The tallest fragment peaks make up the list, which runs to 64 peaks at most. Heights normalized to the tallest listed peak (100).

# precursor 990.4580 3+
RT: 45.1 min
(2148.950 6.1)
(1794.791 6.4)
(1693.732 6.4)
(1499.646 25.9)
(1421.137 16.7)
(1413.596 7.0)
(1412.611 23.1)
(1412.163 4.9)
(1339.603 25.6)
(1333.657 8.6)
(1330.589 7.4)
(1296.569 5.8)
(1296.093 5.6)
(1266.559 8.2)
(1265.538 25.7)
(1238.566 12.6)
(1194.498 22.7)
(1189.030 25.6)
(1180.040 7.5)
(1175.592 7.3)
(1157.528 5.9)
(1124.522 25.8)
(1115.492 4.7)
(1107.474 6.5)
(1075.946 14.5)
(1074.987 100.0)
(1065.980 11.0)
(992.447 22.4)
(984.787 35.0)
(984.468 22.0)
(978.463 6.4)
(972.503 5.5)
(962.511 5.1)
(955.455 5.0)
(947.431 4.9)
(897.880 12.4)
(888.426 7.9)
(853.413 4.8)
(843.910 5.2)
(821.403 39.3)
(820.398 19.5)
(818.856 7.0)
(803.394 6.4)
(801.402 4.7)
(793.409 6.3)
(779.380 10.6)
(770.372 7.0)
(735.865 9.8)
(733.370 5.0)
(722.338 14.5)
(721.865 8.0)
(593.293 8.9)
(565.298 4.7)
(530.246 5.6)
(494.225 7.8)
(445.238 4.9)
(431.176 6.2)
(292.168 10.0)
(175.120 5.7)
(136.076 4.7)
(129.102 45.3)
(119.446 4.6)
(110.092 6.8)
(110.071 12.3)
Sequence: KYSDVEVPASVTGHSFASDGDSGTCSPLR, 0.99
Modified residues: none; Elemental formula: C125H193N35O47S; Calculated monoisotopic mass: 2968.3509 Da; Precursor mass error: +0.4 ppm; Share of listed intensity explained: 82%; Bonds covered: 20 of 28; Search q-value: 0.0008; Protein: Alpha-adducin (Add1, Q9QYC0); Organism: Mus musculus; Observed mass: 2968.352 Da
Ion assignments: y22 2+ 1074.987, b7 821.403, prec-NH3 3+ 984.787, y15 1499.646, y23 2+ 1124.522, y13 1265.538, y24 2+ 1189.030, y27 2+ 1339.603, y14 1412.611, y12 1194.498, y10 992.447, prec-H2O 3+ 984.468, y8 820.398, y28 2+ 1421.137, b6 722.338, y25 2+ 1238.566, y18 2+ 897.880, H immonium 110.071, y22-H2O 2+ 1065.980, b15 2+ 779.380, b2 292.168, b14 2+ 735.865, b5 593.293, b13 1333.657, b17 2+ 888.426, b4 494.225, y24-H2O 2+ 1180.040, y27-H2O 2+ 1330.589, b11 1175.592, b15-H2O 2+ 770.372, y16 2+ 818.856, y11 1107.474, b7-H2O 803.394, y17 1693.732, y18 1794.791, a7 793.409, int(SDVE) 431.176, y22 2148.950, y1 175.120, y26 2+ 1296.093, b10-NH3 2+ 530.246, b16-H2O 2+ 843.910, y7 733.370, y19 2+ 947.431, a5 565.298, Y immonium 136.076

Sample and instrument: The study covers Homo sapiens and Mus musculus. Peptides were produced with trypsin as the protease. Peptides were fragmented with HCD.